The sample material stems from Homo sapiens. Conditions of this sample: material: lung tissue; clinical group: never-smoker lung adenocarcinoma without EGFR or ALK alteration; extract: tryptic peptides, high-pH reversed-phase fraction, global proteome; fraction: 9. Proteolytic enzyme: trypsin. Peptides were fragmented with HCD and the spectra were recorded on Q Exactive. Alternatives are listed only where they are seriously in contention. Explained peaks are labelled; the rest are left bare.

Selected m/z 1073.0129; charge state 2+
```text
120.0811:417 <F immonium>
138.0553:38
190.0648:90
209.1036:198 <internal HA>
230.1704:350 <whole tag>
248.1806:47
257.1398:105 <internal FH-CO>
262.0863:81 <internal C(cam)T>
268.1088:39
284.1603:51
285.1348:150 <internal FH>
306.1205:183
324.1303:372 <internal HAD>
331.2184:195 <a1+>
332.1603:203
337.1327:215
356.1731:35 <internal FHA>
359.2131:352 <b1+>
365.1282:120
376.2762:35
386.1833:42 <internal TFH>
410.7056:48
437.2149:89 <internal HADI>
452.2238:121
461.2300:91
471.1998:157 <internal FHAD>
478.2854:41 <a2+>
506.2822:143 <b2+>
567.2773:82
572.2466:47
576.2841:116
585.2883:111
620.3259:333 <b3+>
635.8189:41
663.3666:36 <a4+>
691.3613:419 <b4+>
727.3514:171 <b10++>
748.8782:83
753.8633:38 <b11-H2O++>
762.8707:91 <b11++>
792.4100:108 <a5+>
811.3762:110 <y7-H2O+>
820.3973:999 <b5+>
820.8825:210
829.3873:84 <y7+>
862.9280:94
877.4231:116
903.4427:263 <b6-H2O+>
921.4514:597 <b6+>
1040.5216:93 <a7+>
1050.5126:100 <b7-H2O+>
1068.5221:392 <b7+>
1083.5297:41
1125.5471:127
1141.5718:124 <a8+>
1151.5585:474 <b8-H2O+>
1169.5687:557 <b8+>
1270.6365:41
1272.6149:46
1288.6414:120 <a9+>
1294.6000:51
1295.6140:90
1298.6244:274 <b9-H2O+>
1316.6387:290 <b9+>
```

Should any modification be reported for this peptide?
Yes, list a TMT 6/10/11-plex tag on the N-terminus and carbamidomethylation on C14.

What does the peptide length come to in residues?
Length: 16 residues.

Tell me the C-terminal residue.
L/I, leucine or isoleucine.

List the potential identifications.
(tmt)-EFNAETFTFHADIC(cam)TL
Chance of being right: 99%

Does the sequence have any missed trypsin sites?
No.

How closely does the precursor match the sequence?
From the calculated m/z, 1073.0116, an error of +1.2 ppm follows.

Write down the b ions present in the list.
b1, b2, b3, b4, b5, b6, b7, b8, b9, b10 and b11.

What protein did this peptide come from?
Albumin (ALB, P02768), residues 525 to 540.